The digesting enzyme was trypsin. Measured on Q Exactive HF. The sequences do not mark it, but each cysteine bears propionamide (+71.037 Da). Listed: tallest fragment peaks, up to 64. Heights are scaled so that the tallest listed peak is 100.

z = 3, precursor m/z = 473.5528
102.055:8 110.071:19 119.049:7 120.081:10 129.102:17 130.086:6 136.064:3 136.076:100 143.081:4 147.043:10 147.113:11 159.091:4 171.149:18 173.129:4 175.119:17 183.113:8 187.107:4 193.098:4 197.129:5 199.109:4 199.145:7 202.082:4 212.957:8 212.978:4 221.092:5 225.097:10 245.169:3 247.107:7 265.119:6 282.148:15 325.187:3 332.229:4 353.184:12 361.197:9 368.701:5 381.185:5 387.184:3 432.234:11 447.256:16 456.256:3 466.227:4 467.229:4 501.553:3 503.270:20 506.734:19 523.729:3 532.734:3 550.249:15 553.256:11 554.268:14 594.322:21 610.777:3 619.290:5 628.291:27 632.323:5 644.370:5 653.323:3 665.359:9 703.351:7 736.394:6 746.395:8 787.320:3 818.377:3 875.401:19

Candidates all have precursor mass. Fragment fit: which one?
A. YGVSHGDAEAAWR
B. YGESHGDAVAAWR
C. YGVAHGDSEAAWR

Answer: A (YGVSHGDAEAAWR). Ion matches (b and y): 12 for A, 6 for B and 8 for C.

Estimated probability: 0.99
Interpreted peaks: 102.055 immonium E | 110.071 immonium H | 136.076 immonium Y | 143.081 internal AA | 159.091 immonium W | 175.119 y1 | 187.107 internal VS | 193.098 a2 | 221.092 b2 | 225.097 internal SH | 361.197 y2 | 381.185 internal GVSH | 432.234 y3 | 503.270 y4 | 506.734 y9²⁺ | 550.249 y10²⁺ | 619.290 y12-H2O²⁺ | 628.291 y12²⁺ | 632.323 y5 | 703.351 y6 | 818.377 y7 | 875.401 y8